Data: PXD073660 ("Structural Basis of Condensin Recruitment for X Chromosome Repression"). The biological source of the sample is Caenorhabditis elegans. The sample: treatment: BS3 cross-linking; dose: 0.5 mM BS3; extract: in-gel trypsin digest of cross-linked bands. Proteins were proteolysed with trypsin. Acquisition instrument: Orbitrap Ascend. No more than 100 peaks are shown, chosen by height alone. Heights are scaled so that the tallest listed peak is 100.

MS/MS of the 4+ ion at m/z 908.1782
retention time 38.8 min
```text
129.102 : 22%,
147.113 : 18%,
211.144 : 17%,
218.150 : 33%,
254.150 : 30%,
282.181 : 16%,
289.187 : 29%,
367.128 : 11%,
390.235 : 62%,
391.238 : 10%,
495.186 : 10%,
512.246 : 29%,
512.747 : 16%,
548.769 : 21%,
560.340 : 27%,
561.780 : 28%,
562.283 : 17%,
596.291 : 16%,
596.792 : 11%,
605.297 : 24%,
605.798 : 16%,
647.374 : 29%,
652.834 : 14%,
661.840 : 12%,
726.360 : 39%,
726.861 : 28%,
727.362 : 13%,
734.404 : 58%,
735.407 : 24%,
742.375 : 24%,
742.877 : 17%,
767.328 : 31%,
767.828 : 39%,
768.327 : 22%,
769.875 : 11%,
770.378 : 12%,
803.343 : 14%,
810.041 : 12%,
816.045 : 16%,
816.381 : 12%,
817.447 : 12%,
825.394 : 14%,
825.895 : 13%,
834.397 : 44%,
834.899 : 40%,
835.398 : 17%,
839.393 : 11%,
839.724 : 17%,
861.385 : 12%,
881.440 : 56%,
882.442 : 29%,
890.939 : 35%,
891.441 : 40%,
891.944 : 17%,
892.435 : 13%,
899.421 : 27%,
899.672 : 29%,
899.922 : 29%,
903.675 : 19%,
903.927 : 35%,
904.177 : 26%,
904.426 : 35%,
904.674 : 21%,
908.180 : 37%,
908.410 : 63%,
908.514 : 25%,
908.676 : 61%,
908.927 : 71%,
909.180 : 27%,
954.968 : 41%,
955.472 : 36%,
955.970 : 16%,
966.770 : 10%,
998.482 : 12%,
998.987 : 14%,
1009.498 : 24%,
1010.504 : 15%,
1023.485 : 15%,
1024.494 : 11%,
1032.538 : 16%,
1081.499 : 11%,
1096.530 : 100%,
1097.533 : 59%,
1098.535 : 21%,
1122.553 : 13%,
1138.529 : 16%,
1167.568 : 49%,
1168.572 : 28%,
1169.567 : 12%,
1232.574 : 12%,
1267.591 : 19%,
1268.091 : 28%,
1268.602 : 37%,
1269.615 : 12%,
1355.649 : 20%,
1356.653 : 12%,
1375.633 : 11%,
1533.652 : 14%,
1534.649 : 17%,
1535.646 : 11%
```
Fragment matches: 1096.530: y11, 390.235: y4, 1097.533: y11 M+1, 734.404: y8, 881.440: y9, 1167.568: y12, 834.397: b16++, 954.968: b18++, 834.899: b16++ M+1, 891.441: b17++ M+1, 726.360: b14++, 1268.602: b24++ M+2, 908.180: p++++, 955.472: b18++ M+1, 903.927: p-NH3++++, 890.939: b17++, 904.426: p-NH3++++ M+2, 218.150: y2, 254.150: b3-H2O, 512.246: b10++, 647.374: y7, 289.187: y3, 882.442: y9 M+1, 561.780: b11++, 1168.572: y12 M+1, 1268.091: b24++ M+1, 726.861: b14++ M+1, 560.340: y6, 904.177: p-NH3++++ M+1, 605.297: b12++, 735.407: y8 M+1, 1009.498: y10, 742.375: y15++, 129.102: y1-H2O, 1098.535: y11 M+2, 904.674: p-NH3++++ M+3, 548.769: y11++, 1355.649: y14, 903.675: p-H2O++++, 1267.591: b24++, 147.113: y1, 562.283: b11++ M+1, 835.398: b16++ M+2, 891.944: b17++ M+2, 742.877: y15++ M+1, 1032.538: y11-CH4SO, 605.798: b12++ M+1, 596.291: b12-H2O++, 955.970: b18++ M+2, 512.747: b10++ M+1, 1023.485: b10, 1010.504: y10 M+1, 825.394: b16-H2O++, 998.987: b19++ M+1, 652.834: b13-H2O++, 1122.553: b11, 727.362: b14++ M+2, 825.895: b16-H2O++ M+1, 1356.653: y14 M+1, 661.840: b13++, 770.378: b15++ M+1, 998.482: b19++, 861.385: y17++, 1169.567: y12 M+2, 817.447: y9-CH4SO, 769.875: b15++, 1024.494: b10 M+1, 367.128: internal SC(triox)K, 596.792: b12-H2O++ M+1, 495.186: internal QSC(triox)K, 391.238: y4 M+1
Candidate peptides: {"GTIANDKGEHVSIESEIQSC(triox)KSTASQM(ox)SSGITAAK": "90%"}
PTMs: trioxidation on C20 and oxidation on M27
Chemical formula: C145H245N43O61S2
Explained intensity: 73%
Protein: Mitotic chromosome and X-chromosome-associated protein mix-1 (mix-1, Q09591)
Location: 385-419
Observed mass: 3628.684 Da
Order taken from the database: G1-H10, S22-T23, G30-I31